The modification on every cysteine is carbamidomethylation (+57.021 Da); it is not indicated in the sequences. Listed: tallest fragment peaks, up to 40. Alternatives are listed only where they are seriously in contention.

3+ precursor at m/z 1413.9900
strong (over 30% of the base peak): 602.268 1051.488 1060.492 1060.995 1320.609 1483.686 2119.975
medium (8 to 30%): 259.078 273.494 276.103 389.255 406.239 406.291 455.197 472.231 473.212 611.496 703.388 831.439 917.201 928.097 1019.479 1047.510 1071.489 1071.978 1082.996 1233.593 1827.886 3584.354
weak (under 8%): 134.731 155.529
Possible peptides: {"[+42.0106]-TSYTHRDYMVSNPSLITKQMLTFYSADTDQGQELTR": "60%"}
Precursor neutral mass: 4238.948 Da
What each peak is: [(389.255, "y3"), (703.388, "y6"), (831.439, "y7"), (1047.510, "y9"), (1060.492, "b18-NH3²⁺"), (1060.995, "b18-NH3²⁺ M+1"), (1233.593, "y11"), (1320.609, "y12"), (1483.686, "y13"), (1827.886, "y16-NH3")]

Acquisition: Species sampled: Homo sapiens. Fragmentation | HCD.